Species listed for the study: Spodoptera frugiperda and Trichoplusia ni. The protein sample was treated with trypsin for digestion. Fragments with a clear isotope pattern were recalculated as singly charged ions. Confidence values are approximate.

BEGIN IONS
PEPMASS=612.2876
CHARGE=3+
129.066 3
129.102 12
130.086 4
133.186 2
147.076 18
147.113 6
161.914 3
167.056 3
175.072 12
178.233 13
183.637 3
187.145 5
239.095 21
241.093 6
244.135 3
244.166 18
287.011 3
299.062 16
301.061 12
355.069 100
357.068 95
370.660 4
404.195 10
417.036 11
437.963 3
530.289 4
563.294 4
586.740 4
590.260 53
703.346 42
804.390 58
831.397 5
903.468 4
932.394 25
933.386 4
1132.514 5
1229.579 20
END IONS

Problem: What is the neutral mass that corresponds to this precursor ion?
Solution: Neutral mass: 1833.841 Da; formula: (m/z − 1.00728) × 3.

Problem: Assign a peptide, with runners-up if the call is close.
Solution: SSTSDKPNDVTIGEC[Carbamidomethyl]PK (0.99)

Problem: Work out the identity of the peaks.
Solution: 804.390 y7+; 590.260 y5+; 703.346 y6+; 932.394 b9+; 1229.579 y11+; 244.166 y2+; 147.076 a2+; 175.072 b2+; 129.102 y1-H2O+; 404.195 y3+; 147.113 y1+; 1132.514 b11+; 903.468 y8+; 130.086 y1-NH3+